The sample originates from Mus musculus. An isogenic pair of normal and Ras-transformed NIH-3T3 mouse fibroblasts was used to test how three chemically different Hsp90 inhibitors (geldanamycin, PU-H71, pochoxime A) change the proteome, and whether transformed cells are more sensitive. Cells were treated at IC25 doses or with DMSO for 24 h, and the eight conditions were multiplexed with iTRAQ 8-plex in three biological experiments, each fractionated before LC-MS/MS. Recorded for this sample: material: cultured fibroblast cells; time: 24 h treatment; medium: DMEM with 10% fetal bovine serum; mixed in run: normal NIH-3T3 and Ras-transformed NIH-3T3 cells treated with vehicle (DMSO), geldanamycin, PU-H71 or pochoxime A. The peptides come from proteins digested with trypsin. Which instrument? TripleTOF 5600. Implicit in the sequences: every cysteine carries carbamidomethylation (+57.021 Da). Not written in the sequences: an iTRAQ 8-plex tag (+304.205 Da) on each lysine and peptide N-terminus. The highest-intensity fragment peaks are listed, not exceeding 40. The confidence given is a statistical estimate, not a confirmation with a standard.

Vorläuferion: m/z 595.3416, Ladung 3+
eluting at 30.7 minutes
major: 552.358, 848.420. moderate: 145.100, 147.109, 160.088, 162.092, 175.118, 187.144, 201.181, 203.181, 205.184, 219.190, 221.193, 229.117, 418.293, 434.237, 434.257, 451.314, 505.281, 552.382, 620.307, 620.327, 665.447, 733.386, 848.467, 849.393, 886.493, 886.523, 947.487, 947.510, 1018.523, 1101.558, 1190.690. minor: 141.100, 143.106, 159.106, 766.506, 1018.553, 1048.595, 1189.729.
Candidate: EADLDVATITK
Match confidence: firm
Runners-up: none in contention
Modifications: only the fixed ones
Molecular formula: C64[13C]14H134N18[15N]2O26
Calculated monoisotopic mass: 1783.0189 Da
Explained intensity: 47%
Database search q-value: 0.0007
Protein match: Nuclear pore complex protein Nup107 (Nup107, Q8BH74)
Taxon: Mus musculus
Identified fragments: y1 = 451.314, y2 = 552.358, y3 = 665.447, y4 = 766.506, b1 = 434.257, b3 = 620.327, b5 = 848.420, b6 = 947.510, b7 = 1018.523, b8-H2O = 1101.558, int. DL = 229.117